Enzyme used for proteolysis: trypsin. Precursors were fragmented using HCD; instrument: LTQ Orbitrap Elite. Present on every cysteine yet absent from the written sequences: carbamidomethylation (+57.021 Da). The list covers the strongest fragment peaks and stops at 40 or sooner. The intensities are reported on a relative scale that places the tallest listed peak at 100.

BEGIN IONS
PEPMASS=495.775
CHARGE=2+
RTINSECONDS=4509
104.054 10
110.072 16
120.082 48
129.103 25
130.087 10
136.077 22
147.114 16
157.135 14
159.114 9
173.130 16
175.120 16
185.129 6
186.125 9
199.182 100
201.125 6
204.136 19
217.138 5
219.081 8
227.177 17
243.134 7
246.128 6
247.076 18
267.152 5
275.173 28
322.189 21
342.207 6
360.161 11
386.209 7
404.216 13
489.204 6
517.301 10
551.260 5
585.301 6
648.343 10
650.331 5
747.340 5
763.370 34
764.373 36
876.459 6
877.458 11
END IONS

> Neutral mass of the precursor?
That works out to 989.535 Da: (m/z − 1.00728) × 2.

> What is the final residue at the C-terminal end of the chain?
Arginine [R].

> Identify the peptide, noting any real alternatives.
1) ILNVNDFR [confident]

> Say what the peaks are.
175.12,y1
322.19,y2
551.26,y4
650.33,y5
764.37,y6
877.46,y7
227.18,b2
747.34,y6-NH3
199.18,a2
120.08,imm(F)
Probable co-eluting peptide: LIDMLEAGK (2+, m/z 495.27): y1 147.11, y2 204.14, y3 275.17, b3 342.21, y4 404.22, y5 517.30, y6 648.34, y7 763.37, y8 876.46